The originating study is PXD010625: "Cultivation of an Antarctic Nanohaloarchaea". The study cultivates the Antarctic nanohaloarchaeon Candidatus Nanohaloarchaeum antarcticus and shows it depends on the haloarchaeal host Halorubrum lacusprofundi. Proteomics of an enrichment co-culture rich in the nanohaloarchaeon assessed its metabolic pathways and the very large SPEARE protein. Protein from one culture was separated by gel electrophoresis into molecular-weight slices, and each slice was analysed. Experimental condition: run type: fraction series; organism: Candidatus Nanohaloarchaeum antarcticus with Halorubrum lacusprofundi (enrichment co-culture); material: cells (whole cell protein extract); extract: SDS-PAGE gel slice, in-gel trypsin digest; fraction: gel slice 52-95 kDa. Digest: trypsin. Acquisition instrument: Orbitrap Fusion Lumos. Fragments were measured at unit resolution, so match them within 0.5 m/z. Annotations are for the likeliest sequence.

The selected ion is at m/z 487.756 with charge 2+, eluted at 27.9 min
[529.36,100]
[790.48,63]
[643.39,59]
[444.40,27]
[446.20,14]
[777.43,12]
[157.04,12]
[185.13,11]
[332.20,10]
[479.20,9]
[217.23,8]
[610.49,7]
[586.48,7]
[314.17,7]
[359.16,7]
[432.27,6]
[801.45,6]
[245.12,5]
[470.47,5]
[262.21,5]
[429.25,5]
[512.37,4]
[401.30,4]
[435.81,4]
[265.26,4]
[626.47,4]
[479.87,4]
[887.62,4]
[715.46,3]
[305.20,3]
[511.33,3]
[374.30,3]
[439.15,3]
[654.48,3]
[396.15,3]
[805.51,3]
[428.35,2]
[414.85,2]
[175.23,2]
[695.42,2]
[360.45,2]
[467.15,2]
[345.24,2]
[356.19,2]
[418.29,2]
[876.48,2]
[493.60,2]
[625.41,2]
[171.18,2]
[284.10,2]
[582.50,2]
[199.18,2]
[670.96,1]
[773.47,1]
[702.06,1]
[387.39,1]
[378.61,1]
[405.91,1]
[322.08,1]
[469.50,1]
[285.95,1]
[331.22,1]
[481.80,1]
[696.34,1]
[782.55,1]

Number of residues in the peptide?
Length: 9 residues.

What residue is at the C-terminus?
R, that is, arginine.

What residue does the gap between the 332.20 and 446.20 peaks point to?
The peaks are 114.00 apart, matching asparagine (N) with residue mass 114.04.

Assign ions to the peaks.
a2 157.04
y1 175.23
b2 185.13
y5^2 265.26
b3-H2O 314.17
b3 332.20
y3 345.24
b4-NH3 429.25
y4 432.27
y8^2 444.40
b4 446.20
y5-H2O 511.33
y5-NH3 512.37
y5 529.36
y6 643.39
y7 790.48
y8 887.62

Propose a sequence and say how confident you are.
1. SPFNPSGIR [99%]